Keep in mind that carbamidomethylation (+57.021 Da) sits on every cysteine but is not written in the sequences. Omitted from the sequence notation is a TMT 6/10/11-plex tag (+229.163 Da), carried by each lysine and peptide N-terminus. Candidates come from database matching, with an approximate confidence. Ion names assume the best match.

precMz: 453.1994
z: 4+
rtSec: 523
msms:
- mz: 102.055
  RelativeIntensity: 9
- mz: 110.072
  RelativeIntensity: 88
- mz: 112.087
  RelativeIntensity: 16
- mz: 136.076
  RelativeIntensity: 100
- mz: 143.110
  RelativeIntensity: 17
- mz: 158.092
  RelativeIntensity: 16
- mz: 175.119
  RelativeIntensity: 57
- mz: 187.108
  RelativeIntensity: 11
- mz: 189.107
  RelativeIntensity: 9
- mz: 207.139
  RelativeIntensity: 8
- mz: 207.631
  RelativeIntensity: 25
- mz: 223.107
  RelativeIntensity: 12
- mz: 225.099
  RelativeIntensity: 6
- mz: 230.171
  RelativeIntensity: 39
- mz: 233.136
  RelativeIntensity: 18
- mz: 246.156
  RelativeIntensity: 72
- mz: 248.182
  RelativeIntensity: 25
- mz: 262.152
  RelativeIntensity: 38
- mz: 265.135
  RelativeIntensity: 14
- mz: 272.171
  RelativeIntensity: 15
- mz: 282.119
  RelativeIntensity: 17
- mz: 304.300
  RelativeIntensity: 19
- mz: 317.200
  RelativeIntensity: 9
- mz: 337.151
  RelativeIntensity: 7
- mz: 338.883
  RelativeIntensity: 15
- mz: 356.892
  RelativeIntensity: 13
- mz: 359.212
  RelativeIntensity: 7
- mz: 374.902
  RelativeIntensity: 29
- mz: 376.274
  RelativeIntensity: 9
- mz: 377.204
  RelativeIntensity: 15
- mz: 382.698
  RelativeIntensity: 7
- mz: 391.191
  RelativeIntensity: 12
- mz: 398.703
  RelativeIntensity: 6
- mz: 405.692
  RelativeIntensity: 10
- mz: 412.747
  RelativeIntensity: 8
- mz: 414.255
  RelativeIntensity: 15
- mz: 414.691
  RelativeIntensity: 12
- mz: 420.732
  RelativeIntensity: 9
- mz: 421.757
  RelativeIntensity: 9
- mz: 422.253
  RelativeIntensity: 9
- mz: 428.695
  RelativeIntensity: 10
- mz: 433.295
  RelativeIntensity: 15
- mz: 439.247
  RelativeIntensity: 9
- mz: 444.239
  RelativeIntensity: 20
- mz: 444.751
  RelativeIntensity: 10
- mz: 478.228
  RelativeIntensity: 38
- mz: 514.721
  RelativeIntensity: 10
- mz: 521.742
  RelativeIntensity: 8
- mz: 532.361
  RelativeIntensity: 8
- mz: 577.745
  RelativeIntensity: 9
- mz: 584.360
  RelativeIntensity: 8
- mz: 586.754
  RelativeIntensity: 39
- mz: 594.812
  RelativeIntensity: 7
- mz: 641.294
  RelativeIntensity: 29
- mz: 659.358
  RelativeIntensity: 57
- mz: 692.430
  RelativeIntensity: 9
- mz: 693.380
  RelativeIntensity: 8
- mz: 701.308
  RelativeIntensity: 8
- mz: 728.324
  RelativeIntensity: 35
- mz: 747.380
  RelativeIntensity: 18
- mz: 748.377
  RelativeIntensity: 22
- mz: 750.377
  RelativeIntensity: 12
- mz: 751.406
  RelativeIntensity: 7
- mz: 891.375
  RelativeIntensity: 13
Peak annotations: y1 = 175.119; y2 = 262.152; y3 = 391.191; y4 = 478.228; y5 = 641.294; y6 = 728.324; y7 = 891.375; y8^2 = 514.721; y10^2 = 586.754; b1 = 377.204; y1-NH3 = 158.092; y10-H2O^2 = 577.745; SH internal = 225.099; GSH internal = 282.119; immonium E = 102.055; immonium H = 110.072; immonium R-NH3 = 112.087; immonium Y = 136.076; cleaved tag = 230.171
Peptide candidates: {"M(ox)M(ox)NGSHYSYSESR": "firm"}
Calculated mass: 1808.7661 Da
Precursor error: +1.3 ppm
Matched intensity: 47%
Bonds covered: 10 of 12
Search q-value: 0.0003
Protein: Parkinson disease protein 7 homolog (Park7, O88767)
Observed mass: 1808.768 Da
Order not fixed by the main ion series: M2-N3, G4-S5

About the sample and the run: This one is from Rattus norvegicus. Sample conditions: material: adenohypophysis; multiplexed conditions: negative control and GnRH (gonadorelin) treated. The enzyme used for digestion was trypsin. Instrument used: Q Exactive HF. Fragmentation used: HCD.